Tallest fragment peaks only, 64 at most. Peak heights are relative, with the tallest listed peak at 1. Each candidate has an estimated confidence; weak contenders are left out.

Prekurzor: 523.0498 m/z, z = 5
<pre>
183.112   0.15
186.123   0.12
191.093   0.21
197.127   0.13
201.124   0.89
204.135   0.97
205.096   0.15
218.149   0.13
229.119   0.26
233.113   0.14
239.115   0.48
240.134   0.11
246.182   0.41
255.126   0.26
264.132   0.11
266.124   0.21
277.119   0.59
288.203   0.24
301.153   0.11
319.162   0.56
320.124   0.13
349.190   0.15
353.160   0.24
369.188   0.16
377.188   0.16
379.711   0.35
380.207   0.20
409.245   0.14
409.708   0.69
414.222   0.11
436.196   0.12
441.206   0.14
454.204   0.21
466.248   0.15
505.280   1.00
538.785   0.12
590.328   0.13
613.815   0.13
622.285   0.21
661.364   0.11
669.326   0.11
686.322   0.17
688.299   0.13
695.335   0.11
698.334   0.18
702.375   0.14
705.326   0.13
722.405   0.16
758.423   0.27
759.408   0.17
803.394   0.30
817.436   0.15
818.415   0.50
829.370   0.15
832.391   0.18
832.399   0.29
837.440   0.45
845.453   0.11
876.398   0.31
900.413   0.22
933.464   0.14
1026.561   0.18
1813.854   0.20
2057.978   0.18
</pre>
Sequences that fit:
- THNTTSGVAHHMAGDEKDAIEYVK, probability 90%
Modifications: none
Chemical formula: C110H171N33O39S
Share of listed intensity explained: 20%
Bonds covered: 11 of 23
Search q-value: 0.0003
Order not fixed by the main ion series: T1-H2, S6-V8, A9-H10, H11-M12, A13-K17, A19-E21, V23-K24
Explained peaks: 246.18 y_2, 409.25 y_3, 722.41 y_6, 837.44 y_7, 669.33 y_12(2+), 803.39 y_14(2+), 1813.85 y_16, 686.32 y_19(3+), 239.12 b_2, 353.16 b_3, 454.20 b_4, 538.79 y_9-H2O(2+), 436.20 b_4-H2O

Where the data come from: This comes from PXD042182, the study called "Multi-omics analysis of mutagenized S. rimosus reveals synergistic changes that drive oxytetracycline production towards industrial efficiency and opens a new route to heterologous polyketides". Sample from Streptomyces rimosus subsp. rimosus. Experimental condition: material: cells. enzyme=trypsin. MS used: Q Exactive HF. These are deconvoluted peaks, so an ion of higher charge, the precursor included, can appear at its 1+ m/z.